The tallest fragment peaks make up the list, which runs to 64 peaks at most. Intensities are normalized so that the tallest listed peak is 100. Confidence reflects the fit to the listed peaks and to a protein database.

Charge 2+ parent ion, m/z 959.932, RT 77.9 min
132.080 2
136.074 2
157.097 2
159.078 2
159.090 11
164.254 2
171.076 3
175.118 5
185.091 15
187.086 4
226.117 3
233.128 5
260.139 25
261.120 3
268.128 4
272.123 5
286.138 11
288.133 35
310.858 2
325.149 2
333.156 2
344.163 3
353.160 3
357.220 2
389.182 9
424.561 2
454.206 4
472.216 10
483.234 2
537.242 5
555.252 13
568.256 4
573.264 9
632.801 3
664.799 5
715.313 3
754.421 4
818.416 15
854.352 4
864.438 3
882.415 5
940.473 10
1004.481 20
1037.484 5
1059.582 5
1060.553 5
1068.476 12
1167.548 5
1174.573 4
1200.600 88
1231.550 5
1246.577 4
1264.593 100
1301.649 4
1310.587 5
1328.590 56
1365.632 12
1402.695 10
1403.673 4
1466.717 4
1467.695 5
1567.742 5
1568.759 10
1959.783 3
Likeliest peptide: TWTTTPYGESNLM[Oxidation]M[Oxidation]VR
Conf.: high, 99%
Modifications: oxidation on M13 and oxidation on M14; Share of listed intensity explained: 57%; Bonds covered: 8 of 15; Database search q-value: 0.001; Organism: Mytilus edulis; Measured neutral mass: 1917.849 Da
Identified fragments: 136.07 imm(Y) | 159.09 imm(W) | 175.12 y1 | 260.14 a2 | 288.13 b2 | 357.22 y3-CH4SO | 389.18 b3 | 472.22 b4-H2O | 568.26 y4 | 573.26 b5-H2O | 632.80 y11-CH4SO++ | 664.80 y11++ | 818.42 y7-CH4SO | 882.42 y7 | 1004.48 y9-CH4SO | 1068.48 y9 | 1167.55 y10-CH4SO | 1231.55 y10 | 1264.59 y11-CH4SO | 1310.59 y11-H2O | 1328.59 y11 | 1365.63 y12-CH4SO | 1567.74 y14-CH4SO

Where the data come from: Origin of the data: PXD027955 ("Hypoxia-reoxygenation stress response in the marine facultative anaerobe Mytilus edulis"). The sample was obtained from Mytilus edulis. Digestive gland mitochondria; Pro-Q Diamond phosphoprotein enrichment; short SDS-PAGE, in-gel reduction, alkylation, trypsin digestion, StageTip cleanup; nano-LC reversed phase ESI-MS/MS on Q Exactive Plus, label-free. Peptides were generated by digestion with trypsin.